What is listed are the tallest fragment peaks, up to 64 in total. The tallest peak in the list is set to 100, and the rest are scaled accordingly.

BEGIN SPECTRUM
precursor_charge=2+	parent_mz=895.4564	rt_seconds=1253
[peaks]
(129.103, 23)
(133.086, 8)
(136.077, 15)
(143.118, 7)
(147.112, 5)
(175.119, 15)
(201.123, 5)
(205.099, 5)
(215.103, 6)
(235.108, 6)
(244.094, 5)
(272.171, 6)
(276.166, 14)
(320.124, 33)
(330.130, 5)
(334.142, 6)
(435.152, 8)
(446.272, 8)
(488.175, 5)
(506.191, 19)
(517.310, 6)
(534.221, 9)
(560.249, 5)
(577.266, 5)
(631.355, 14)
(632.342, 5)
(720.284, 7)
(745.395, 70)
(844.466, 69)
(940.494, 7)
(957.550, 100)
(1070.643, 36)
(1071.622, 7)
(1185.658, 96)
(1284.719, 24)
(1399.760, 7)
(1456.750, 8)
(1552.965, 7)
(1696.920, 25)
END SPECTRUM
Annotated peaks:
175.119 y1 +R
276.166 y2 +T
446.272 y4 +GI
517.310 y5 +A
631.355 y6 +N
745.395 y7 +N
844.466 y8 +V
957.550 y9 +L
1070.643 y10 +I
1185.658 y11 +D
1284.719 y12 +V
1399.760 y13 +D
334.142 b3 +ADF
506.191 b5 +GD
720.284 b7 +VD
488.175 b5-H2O
205.099 int FG
215.103 int DV
320.124 int DFG
330.130 int DVD
435.152 int DFGD
Candidate peptides:
1. ADFGDVDILVNNAGITR - confident, 99%
PTMs: none; Monoisotopic mass: 1788.9006 Da; Precursor error: -1.3 ppm; Backbone bonds with an ion: 13 of 16; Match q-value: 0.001

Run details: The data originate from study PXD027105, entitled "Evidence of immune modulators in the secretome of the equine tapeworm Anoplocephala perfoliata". Culture supernatant (DMEM, 39 °C, 5 h) centrifuged, filtered, concentrated, SEC-purified into EVs and EV-depleted ESP; EV surface shaved with trypsin (gel-free); EVs/ESP run on 1D SDS-PAGE, gel slices in-gel digested; nanoLC-MS/MS on Q Exactive HF. Sample details: organism: Anoplocephala perfoliata; material: excretory-secretory products (culture supernatant of adult worms); medium: supplemented DMEM; time: 5 h in vitro maintenance. Protein cleavage by trypsin. Mass spectrometer used: Q Exactive HF.